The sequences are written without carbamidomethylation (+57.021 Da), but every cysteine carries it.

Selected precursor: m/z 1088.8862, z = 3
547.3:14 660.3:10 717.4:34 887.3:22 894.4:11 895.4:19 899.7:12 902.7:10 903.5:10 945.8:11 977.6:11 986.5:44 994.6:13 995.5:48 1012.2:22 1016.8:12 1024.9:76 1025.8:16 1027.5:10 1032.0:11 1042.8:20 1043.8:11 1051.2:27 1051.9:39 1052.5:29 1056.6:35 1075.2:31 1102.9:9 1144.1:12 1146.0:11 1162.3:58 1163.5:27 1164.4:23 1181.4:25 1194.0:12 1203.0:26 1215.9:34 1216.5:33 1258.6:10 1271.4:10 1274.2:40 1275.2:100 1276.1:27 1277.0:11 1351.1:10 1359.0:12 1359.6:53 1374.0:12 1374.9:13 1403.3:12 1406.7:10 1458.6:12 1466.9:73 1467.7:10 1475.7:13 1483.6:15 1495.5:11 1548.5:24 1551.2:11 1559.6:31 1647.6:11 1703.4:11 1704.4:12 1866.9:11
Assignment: LANADDFISRLPQGYQTVISGDGEGLSQGQK (confidence 0.99)
PTMs: none
Molecular formula: C140H222N40O50
Theoretical neutral mass: 3263.6058 Da
Bonds covered: 18 of 30
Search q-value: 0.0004
From protein: ATP-binding cassette subfamily B protein (C8U37_103190, A0A2T5IPP5)
Observed mass: 3263.637 Da
Order not shown by the fragments: A4-I8, S9-L11, P12-Q16, G21-D22, G23-E24
Interpreted peaks:
547.3 14 y5
660.3 10 y6
717.4 34 y7
887.3 22 ?
894.4 11 ?
895.4 19 b16 2+
899.7 12 ?
902.7 10 ?
903.5 10 ?
945.8 11 b17 2+
977.6 11 ?
986.5 44 b18-H2O 2+
994.6 13 ?
995.5 48 b18 2+
1012.2 22 ?
1016.8 12 ?
1024.9 76 y20 2+
1025.8 16 ?
1027.5 10 y29 3+
1032.0 11 ?
1042.8 20 ?
1043.8 11 ?
1051.2 27 y30 3+
1051.9 39 b19 2+
1052.5 29 ?
1056.6 35 ?
1075.2 31 y11
1102.9 9 ?
1144.1 12 ?
1146.0 11 ?
1162.3 58 y12
1163.5 27 ?
1164.4 23 ?
1181.4 25 b22 2+
1194.0 12 y23-H2O 2+
1203.0 26 y23 2+
1215.9 34 ?
1216.5 33 b11
1258.6 10 ?
1271.4 10 ?
1274.2 40 b24 2+
1275.2 100 ?
1276.1 27 ?
1277.0 11 ?
1351.1 10 ?
1359.0 12 ?
1359.6 53 b26 2+
1374.0 12 ?
1374.9 13 ?
1403.3 12 b27 2+
1406.7 10 ?
1458.6 12 ?
1466.9 73 b28 2+
1467.7 10 ?
1475.7 13 y15
1483.6 15 y28 2+
1495.5 11 b29 2+
1548.5 24 ?
1551.2 11 ?
1559.6 31 b30 2+
1647.6 11 ?
1703.4 11 ?
1704.4 12 ?
1866.9 11 ?

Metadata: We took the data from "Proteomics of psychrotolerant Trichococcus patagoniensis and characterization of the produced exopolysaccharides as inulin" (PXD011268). Origin (species): Trichococcus patagoniensis. Digestion enzyme: trypsin. Instrument: LTQ Orbitrap; fragmentation: CID. Fragment tolerance: 0.5 m/z.